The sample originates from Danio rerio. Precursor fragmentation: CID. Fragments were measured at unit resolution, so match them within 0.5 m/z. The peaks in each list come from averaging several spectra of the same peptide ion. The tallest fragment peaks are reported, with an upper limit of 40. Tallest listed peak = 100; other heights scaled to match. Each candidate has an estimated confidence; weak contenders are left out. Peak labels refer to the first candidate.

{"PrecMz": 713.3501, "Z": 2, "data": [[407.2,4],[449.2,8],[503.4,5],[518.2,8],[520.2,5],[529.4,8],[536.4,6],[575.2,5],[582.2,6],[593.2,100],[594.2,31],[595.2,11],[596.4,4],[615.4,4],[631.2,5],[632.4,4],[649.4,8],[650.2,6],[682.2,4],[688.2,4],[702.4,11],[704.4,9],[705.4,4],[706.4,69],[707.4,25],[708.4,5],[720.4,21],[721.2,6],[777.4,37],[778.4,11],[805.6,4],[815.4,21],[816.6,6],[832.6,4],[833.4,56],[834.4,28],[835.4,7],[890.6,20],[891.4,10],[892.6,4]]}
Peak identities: 593.2 [y5], 706.4 [y6 +L], 777.4 [y7 +A], 890.6 [y8 +L], 536.4 [b5], 649.4 [b6 +L], 720.4 [b7 +A], 833.4 [b8 +L], 575.2 [y5-H2O], 518.2 [b5-H2O], 702.4 [b7-H2O], 815.4 [b8-H2O], 704.4 [parent-H2O(2+)], 594.2 [y5 M+1], 707.4 [y6 M+1], 778.4 [y7 M+1], 816.6 [b8-H2O M+1], 834.4 [b8 M+1], 891.4 [y8 M+1]
Best match: GYDSLLALPSDM[Oxidation]K
Conf.: good, 90%
Not ruled out: none found
Mods: oxidation on M12 | Formula: C62H100N14O22S | Calculated mass: 1424.6857 Da | Intensity explained: 81% | Backbone bonds with an ion: 4 of 12